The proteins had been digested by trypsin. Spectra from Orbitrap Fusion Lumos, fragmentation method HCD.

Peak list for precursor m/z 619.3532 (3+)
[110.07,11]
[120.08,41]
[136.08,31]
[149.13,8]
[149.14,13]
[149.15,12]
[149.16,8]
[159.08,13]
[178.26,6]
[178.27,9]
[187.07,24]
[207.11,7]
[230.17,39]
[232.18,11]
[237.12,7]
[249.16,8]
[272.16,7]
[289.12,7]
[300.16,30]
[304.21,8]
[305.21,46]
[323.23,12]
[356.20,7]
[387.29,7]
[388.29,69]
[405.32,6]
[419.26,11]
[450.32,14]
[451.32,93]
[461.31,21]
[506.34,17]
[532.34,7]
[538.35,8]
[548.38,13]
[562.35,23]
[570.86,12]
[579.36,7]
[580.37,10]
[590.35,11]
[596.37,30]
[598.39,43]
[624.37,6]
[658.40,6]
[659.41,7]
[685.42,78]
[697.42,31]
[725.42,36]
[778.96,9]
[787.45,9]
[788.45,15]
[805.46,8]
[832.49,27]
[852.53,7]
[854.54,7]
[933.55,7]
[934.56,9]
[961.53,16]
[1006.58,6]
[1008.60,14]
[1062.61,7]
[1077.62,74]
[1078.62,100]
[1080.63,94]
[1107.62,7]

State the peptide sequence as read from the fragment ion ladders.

The 3+ precursor at m/z 619.3532 corresponds to a neutral mass of 1855.038 Da.

The y series goes from the C-terminus, and its starting value is water plus a proton (19.018):
y1 451.32: +432.30 = K(+304.21)
y2 598.39: +147.07 = F
y3 685.42: +87.03 = S
y4 832.49: +147.07 = F
y5 961.53: +129.04 = E
From the final y ion to the whole peptide (MH+): 894.52 = an unresolved gap

From a start of one proton (1.007), the b ions read from the N-terminal end:
b(n) 187.07: +186.06 = a gap that could be W, or A + D, or E + G
b(n) 300.16: +113.09 = L/I

b 300.16 plus y 961.53 differs from the neutral mass plus two protons by 595.36 = a gap that could be K(+304.21) + Y

Putting the steps together: [186.06]L[595.36]EFSFK[TMTpro]. This is not a full sequence. Read L as L or I.

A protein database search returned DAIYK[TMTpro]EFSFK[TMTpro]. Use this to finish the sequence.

Gap 186.06 -> DA (186.064)
Gap 595.36 -> YK[TMTpro] (595.365)
Total: 1855.038 Da calculated, 1855.038 Da from the precursor.

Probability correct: 0.99
Peak assignments:
mz,ion
451.32,y1
598.39,y2
685.42,y3
832.49,y4
961.53,y5
697.42,y6++
778.96,y7++
187.07,b2
300.16,b3
159.08,a2
272.16,a3
725.42,int. YK[TMTpro]E
120.08,immonium F
136.08,immonium Y
305.21,tag ion